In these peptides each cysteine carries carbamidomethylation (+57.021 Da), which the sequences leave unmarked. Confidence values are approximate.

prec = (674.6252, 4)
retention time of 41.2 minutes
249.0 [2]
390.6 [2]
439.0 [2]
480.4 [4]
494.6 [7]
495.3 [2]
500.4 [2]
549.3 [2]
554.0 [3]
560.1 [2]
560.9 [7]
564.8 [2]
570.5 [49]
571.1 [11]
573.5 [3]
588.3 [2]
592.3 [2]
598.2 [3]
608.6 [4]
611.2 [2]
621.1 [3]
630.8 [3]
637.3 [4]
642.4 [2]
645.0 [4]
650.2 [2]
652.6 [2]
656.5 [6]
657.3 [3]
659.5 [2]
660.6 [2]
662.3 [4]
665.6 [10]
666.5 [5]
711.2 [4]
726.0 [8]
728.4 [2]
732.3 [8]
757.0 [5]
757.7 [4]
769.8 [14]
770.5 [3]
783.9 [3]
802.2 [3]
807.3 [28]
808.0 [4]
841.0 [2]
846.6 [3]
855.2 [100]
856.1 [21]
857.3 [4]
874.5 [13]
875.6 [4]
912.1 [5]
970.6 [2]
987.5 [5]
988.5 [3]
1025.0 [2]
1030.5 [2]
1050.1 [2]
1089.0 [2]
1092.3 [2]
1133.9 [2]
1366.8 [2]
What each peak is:
757.0: y13(2+)
855.2: y15(2+)
570.5: y15(3+)
769.8: y20(3+)
807.3: y21(3+)
874.5: b7
987.5: b8
970.6: b8-NH3
875.6: b7 13C
988.5: b8 13C
Putative peptide: YIILQNEIPVETTLDVLKEAHTR (probable)
Modified residues: none | Calculated monoisotopic mass: 2694.4592 Da | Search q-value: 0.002

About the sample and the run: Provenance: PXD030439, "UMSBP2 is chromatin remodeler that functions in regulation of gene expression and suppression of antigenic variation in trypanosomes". Biological source: Trypanosoma brucei. The sample: material: cell lysate; treatment: affinity pull-down with TbUMSBP2 bait; extract: high-salt eluate, SDS-PAGE gel band, tryptic digest. The proteins were cleaved with trypsin. Fragmentation was carried out by CID, with LTQ Orbitrap as the instrument. Fragments were measured at unit resolution, so match them within 0.5 m/z.